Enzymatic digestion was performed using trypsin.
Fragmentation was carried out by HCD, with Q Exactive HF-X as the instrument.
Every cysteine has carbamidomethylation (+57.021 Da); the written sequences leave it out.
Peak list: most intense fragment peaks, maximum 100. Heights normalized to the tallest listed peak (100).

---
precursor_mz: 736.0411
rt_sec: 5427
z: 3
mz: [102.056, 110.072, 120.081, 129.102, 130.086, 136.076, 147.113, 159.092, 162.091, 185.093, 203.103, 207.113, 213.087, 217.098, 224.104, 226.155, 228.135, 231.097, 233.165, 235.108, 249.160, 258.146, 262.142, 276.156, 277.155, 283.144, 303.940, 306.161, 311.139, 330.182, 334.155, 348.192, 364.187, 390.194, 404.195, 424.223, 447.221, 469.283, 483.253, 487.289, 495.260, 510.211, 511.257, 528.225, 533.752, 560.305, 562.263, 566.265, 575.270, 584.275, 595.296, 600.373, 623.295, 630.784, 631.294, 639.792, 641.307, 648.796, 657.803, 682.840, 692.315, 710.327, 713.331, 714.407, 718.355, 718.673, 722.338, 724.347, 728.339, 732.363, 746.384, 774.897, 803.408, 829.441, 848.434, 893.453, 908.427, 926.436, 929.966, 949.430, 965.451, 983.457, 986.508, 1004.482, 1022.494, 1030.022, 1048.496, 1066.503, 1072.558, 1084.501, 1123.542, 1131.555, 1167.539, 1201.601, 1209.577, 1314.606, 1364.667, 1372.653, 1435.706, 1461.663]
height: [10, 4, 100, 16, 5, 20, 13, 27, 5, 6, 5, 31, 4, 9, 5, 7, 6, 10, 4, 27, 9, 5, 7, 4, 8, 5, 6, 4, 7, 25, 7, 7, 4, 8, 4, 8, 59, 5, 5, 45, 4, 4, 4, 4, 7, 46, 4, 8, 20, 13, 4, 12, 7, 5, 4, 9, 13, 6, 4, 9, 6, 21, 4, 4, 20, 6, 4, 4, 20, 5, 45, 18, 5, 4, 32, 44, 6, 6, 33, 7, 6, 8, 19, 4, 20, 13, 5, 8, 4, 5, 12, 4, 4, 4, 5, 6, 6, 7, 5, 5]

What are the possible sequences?
FSLYFLAYEDKNDIPKDK
Assignment confidence: secure

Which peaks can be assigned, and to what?
147.113 y1
262.142 y2
487.289 y4
600.373 y5
829.441 y7
1072.558 y9
1201.601 y10
1364.667 y11
682.840 y11++
1435.706 y12
718.355 y12++
774.897 y13++
848.434 y14++
929.966 y15++
986.508 y16++
1030.022 y17++
235.108 b2
348.192 b3
511.257 b4
129.102 y1-H2O
130.086 y1-NH3
469.283 y4-H2O
217.098 b2-H2O
330.182 b3-H2O
207.113 a2
226.155 int. PK
249.160 int. LY-CO
277.155 int. LY
283.144 int. YF-CO
311.139 int. YF
364.187 int. SLY
424.223 int. LYF
495.260 int. YFLA
102.056 imm. E
120.081 imm. F
136.076 imm. Y
Probably co-isolated: EGFGHLSPTGTTEFWLGNEK, 3+, precursor 736.35. Ions: y2 276.156, y4 447.221, y5 560.305, b6 641.307, b7 728.339, y6 746.384, y7 893.453, b9 926.436, b10 983.457, y8 1022.494, b11 1084.501, y9 1123.542, b13 1314.606, b14 1461.663